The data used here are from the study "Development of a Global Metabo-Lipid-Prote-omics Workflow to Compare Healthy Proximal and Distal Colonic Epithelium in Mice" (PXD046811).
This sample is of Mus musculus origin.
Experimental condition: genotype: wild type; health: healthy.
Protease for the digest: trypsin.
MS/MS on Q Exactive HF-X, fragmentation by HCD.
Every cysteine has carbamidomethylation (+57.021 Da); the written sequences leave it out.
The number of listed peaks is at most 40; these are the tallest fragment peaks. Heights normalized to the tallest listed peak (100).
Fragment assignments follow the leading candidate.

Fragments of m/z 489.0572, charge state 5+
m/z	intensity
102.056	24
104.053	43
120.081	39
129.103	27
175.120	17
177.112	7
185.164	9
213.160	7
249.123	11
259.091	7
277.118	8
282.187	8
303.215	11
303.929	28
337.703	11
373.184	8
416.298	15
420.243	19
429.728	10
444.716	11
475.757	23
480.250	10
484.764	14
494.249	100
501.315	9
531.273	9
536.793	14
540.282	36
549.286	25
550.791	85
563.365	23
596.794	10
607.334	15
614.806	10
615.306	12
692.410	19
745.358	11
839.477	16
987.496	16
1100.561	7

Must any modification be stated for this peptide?
None.

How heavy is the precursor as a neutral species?
Computed: 2440.250 Da. Method: (m/z − 1.00728) × 5.

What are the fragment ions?
175.12 (y1 +R) | 303.22 (y2 +K) | 416.30 (y3 +L) | 563.37 (y4 +F) | 282.19 (y4^2+) | 692.41 (y5 +E) | 839.48 (y6 +F) | 420.24 (y6^2+) | 484.76 (y7^2+ +E) | 549.29 (y8^2+ +E) | 614.81 (y9^2+ +M) | 213.16 (b2 +VL) | 745.36 (b6) | 373.18 (b6^2+) | 249.12 (b6^3+) | 429.73 (b7^2+ +I) | 987.50 (b8 +E) | 494.25 (b8^2+) | 550.79 (b9^2+ +L) | 607.33 (b10^2+ +L) | 337.70 (y5-H2O^2+) | 475.76 (y7-H2O^2+) | 540.28 (y8-H2O^2+) | 185.16 (a2) | 259.09 (EE internal) | 277.12 (EF internal) | 102.06 (E immonium) | 104.05 (M immonium) | 120.08 (F immonium) | 615.31 (y9^2+ 13C)

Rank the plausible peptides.
VLHEEHIELLMEEFEFLKR
P(correct): 99%
Lower-ranked matches: nothing close